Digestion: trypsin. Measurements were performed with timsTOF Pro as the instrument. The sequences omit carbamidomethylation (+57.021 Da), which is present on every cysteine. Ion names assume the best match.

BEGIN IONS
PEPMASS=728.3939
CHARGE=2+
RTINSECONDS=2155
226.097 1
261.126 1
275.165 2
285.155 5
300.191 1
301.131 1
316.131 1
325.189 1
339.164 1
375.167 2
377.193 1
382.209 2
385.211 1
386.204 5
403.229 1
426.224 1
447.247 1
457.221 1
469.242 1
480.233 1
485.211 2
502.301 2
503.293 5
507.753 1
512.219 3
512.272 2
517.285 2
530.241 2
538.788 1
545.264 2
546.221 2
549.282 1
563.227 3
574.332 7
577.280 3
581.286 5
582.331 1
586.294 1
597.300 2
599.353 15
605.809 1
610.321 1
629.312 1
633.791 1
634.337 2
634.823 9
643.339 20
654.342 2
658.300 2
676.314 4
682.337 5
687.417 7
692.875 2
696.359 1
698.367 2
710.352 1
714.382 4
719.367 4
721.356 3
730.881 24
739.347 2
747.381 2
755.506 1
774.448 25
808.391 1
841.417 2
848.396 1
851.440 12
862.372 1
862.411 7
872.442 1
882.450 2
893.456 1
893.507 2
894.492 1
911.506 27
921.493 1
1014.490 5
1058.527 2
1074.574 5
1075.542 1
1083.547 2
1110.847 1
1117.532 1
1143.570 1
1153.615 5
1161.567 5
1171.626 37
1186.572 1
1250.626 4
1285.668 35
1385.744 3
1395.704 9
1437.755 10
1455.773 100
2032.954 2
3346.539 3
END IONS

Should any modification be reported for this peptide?
No, none.

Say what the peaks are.
503.293: y(4), 574.332: y(5), 687.417: y(6), 774.448: y(7), 911.506: y(8), 1074.574: y(9), 1171.626: y(10), 1285.668: y(11), 643.339: y(11)++, 692.875: y(12)++, 285.155: b(3), 382.209: b(4), 682.337: b(6), 882.450: b(8), 893.507: y(8)-H2O, 894.492: y(8)-NH3, 447.247: y(8)-H2O++, 1153.615: y(10)-H2O, 634.337: y(11)-H2O++, 634.823: y(11)-NH3++, 654.342: a(6), 1455.773: precursor, 375.167: internal NPY

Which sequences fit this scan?
AVNPYHSLASQLR - 0.99

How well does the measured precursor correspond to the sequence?
Referenced to the computed m/z of 728.3888, the error is +7.0 ppm.

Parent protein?
Uncharacterized protein (EDS130_LOCUS17761, A0A814KWY4, Adineta ricciae), residues 67 to 79 (shared; other genes: 1).

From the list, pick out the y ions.
y4, y5, y6, y7, y8, y9, y10, y11 and y12.